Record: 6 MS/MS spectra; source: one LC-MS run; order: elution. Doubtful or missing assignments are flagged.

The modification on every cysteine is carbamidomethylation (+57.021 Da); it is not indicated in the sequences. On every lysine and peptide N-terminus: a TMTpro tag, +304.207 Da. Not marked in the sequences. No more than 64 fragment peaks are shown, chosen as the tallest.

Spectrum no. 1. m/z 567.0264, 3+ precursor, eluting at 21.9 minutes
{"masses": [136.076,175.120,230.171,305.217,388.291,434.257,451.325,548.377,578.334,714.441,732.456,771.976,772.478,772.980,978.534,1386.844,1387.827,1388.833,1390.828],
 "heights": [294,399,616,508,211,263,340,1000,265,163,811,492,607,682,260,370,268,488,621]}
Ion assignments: 451.325 y1 +K | 548.377 y2 +P | 732.456 y4 +PS | 434.257 b1 +E | 714.441 y4-H2O | 305.217 tag ion
Best hit: EKTPSPK - 85%; alternatively other - 15%
Precursor mass error: +4.5 ppm; Intensity explained: 36%; Protein match: Nuclear ubiquitous casein and cyclin-dependent kinase substrate 1 (Nucks1, Q80XU3); Location: 200-206; Taxon: Mus musculus

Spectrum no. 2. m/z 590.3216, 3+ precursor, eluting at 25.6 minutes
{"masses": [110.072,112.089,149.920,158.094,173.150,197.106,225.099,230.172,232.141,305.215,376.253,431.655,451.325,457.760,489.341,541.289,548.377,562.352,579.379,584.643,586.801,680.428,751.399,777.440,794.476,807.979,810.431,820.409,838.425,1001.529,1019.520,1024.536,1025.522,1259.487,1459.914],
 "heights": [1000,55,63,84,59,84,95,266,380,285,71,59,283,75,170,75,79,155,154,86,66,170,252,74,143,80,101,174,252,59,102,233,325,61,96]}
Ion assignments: none
Best hit: not identified

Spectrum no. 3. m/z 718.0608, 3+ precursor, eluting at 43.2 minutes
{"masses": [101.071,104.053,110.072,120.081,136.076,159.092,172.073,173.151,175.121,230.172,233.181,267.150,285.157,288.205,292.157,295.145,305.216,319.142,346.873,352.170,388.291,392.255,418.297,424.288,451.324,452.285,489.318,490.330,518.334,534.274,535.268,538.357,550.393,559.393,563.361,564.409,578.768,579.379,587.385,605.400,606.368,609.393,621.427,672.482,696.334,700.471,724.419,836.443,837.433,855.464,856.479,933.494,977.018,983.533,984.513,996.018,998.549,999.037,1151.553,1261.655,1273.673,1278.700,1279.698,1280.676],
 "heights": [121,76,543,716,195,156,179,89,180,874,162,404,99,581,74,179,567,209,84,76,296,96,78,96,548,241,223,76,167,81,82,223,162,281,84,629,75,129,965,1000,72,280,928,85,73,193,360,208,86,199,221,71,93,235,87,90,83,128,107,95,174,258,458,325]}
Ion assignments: none
Best hit: no peptide assigned

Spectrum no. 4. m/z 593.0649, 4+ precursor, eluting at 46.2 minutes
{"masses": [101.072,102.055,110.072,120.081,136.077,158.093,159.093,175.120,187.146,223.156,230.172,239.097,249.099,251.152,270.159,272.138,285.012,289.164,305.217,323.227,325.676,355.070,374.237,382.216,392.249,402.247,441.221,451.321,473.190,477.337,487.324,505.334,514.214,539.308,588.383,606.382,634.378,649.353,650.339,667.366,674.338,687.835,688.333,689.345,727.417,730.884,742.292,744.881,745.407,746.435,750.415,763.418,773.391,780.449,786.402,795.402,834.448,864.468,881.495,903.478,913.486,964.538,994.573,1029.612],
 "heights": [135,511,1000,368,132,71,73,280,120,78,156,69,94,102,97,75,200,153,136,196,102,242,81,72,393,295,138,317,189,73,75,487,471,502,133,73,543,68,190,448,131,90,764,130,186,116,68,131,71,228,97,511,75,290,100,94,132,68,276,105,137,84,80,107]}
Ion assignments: none
Best hit: unknown

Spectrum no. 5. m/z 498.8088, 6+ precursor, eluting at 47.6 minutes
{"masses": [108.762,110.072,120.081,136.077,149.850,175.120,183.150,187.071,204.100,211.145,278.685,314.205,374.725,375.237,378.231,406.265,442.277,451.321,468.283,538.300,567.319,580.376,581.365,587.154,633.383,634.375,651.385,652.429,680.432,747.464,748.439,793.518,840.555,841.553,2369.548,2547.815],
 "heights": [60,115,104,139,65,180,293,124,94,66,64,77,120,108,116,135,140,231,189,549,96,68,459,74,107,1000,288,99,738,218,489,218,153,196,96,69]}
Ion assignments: none
Best hit: no peptide assigned

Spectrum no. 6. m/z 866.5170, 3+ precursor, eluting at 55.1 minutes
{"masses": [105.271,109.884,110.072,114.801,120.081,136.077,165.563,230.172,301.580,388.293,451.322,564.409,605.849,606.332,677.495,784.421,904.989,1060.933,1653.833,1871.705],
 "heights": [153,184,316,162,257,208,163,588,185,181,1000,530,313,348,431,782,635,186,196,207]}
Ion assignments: none
Best hit: not identified

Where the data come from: Organism: Mus musculus. Conditions of this sample: material: medial prefrontal cortex. The enzyme used for digestion was trypsin. The data come from Orbitrap Fusion Lumos.